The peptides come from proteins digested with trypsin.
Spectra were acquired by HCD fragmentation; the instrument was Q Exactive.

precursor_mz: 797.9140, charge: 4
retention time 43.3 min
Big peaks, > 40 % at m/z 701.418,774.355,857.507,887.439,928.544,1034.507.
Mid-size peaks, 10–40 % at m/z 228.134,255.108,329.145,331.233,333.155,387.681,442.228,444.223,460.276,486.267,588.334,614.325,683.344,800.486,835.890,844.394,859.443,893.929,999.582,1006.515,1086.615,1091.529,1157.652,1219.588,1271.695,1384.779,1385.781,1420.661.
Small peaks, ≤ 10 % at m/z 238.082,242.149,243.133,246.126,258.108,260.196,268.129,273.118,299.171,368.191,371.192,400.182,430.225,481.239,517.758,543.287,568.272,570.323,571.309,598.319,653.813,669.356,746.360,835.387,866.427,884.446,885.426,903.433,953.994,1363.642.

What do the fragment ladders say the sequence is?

The precursor is at m/z 797.9140, its charge is 4+, and its neutral mass is 3187.627 Da.

The y series goes from the C-terminus, and its starting value is water plus a proton (19.018):
y2 260.196: +241.178 = possibly K + L/I
y3 331.233: +71.037 = A
y4 460.276: +129.043 = E
y5 588.334: +128.058 = Q
y6 701.418: +113.084 = L/I
y7 800.486: +99.068 = V
y8 857.507: +57.021 = G
y9 928.544: +71.037 = A
y10 999.582: +71.038 = A
y11 1086.615: +87.033 = S
y12 1157.652: +71.037 = A
y13 1271.695: +114.043 = N
y14 1384.779: +113.084 = L/I
Beyond the last y ion, up to the whole peptide (MH+): 1803.86 = a gap (residues unknown)

b-ion series, N-terminus onward, starting at 1.007 (a proton):
b ion 486.267: +485.260 = a gap (residues unknown)
b ion 543.287: +57.020 = G
b ion 614.325: +71.038 = A
b ion 774.355: +160.030 = C(+57.02)
b ion 887.439: +113.084 = L/I
b ion 1034.507: +147.068 = F
b ion 1091.529: +57.022 = G
b ion 1219.588: +128.059 = Q
b ion 1363.642: +144.054 = possibly G + S
b ion 1420.661: +57.019 = G

Given the precursor mass, the b ion at 1420.661 and the y ion at 1384.779 break bonds that are 384.20 apart: a gap (residues unknown)

Together the steps give <485.260>GAC(+57.02)LFGQ<144.054>G<384.20>LNASAAGVLQEA<241.178>, with each open stretch written as its mass. L stands for leucine or isoleucine, which have the same mass.

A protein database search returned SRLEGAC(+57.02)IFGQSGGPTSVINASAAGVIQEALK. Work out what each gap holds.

SRLE weighs 485.260, for the gap of 485.260.
SG weighs 144.053, for the gap of 144.054.
PTSV weighs 384.201, for the gap of 384.20.
LK weighs 241.179, for the gap of 241.178.
The peptide's calculated mass is 3187.630 Da.

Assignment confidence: 0.99
Labelled peaks:
y8	857.507
b8	887.439
y9	928.544
b7	774.355
y6	701.418
b9	1034.507
y11	1086.615
a8	859.443
y5	588.334
y10	999.582
b6	614.325
b10	1091.529
y13	1271.695
y4	460.276
b11	1219.588
internal IN	228.134
b4	486.267
internal GQS-H2O	255.108
y7	800.486
b14	1420.661
y3	331.233
internal IQEA	442.228
b7(2+)	387.681
y12	1157.652
y14 iso1	1385.781
a9	1006.515
internal FGQ	333.155
y14	1384.779
internal QEA	329.145
b18-H2O(2+)	893.929
b17-H2O(2+)	844.394
b8(2+)	444.223
y2	260.196
internal IQ	242.149
b12(2+)	653.813
internal QE	258.108
y5-H2O	570.323
y5-NH3	571.309
b9(2+)	517.758
internal IQE	371.192
a7	746.360
b13	1363.642
internal LE	243.133
internal GQS	273.118
internal INA	299.171
b5	543.287